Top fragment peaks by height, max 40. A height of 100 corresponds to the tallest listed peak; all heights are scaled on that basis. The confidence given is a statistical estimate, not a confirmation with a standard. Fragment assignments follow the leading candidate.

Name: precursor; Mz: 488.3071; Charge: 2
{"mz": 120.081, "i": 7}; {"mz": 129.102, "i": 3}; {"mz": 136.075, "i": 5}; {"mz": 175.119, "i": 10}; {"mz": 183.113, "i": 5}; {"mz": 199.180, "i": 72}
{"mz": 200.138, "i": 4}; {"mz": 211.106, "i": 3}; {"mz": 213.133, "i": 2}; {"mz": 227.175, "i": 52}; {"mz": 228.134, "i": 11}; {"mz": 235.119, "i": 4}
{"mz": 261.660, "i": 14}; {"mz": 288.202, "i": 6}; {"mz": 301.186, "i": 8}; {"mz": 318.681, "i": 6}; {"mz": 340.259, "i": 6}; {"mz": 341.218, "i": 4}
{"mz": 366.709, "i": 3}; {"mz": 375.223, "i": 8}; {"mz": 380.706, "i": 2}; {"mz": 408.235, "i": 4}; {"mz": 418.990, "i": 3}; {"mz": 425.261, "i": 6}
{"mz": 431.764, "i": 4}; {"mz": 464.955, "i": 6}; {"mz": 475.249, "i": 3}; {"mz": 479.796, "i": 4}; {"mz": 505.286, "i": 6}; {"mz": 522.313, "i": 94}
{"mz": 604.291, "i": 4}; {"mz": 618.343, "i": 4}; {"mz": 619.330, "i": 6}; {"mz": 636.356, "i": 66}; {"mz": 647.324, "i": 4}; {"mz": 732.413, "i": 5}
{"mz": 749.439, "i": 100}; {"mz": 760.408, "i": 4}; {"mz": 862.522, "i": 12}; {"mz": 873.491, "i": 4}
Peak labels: 175.119 -> y1 +R | 288.202 -> y2 +L | 425.261 -> y3 +H | 522.313 -> y4 +P | 261.660 -> y4(2+) | 636.356 -> y5 +N | 318.681 -> y5(2+) | 749.439 -> y6 +L | 375.223 -> y6(2+) | 862.522 -> y7 +L | 431.764 -> y7(2+) | 227.175 -> b2 +LL | 340.259 -> b3 +L | 408.235 -> y3-17 | 505.286 -> y4-17 | 619.330 -> y5-17 | 732.413 -> y6-17 | 366.709 -> y6-17(2+) | 199.180 -> a2 | 479.796 -> parent-17(2+) | 200.138 -> internal LN-28 | 228.134 -> internal LN | 235.119 -> internal PH | 341.218 -> internal LLN
Top candidate: LLLNPHLR - 99%
Modifications: none
Chemical formula: C45H78N14O10
Theoretical neutral mass: 974.6025 Da
Source protein: Zinc finger HIT domain-containing protein 3 (ZNHIT3, Q15649)
Protein positions: 104-111
Species: Homo sapiens
Observed mass: 974.600 Da

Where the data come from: Sample source (organism): Homo sapiens. Spectra were acquired by HCD fragmentation.